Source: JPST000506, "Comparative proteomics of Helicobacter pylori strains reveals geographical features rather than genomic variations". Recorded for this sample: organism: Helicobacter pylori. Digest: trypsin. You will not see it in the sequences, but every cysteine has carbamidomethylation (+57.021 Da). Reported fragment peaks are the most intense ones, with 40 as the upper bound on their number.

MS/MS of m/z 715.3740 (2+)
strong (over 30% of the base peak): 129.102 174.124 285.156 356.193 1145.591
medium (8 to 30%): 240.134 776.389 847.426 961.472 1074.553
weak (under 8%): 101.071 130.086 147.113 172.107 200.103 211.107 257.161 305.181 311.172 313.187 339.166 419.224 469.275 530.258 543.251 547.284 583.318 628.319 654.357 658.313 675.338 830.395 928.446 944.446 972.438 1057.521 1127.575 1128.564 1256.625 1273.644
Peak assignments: 147.113 y1 +K, 305.181 y3 +SA, 419.224 y4 +N, 547.284 y5 +Q, 675.338 y6 +Q, 776.389 y7 +T, 847.426 y8 +A, 961.472 y9 +N, 1074.553 y10 +L, 1145.591 y11 +A, 1273.644 y12 +Q, 285.156 b2 +[Carbamyl]-IQ, 356.193 b3 +A, 469.275 b4 +L, 583.318 b5 +N, 654.357 b6 +A, 130.086 y1-NH3, 530.258 y5-NH3, 658.313 y6-NH3, 830.395 y8-NH3, 944.446 y9-NH3, 1057.521 y10-NH3, 1127.575 y11-H2O, 1128.564 y11-NH3, 1256.625 y12-NH3, 628.319 y12-H2O++, 339.166 b3-NH3, 129.102 a1, 257.161 a2, 172.107 internal QA-CO, 200.103 internal QA, 313.187 internal QAL, 101.071 Q immonium
Likeliest peptide: [Carbamyl]-IQALNATQQNSAK, moderate, 80%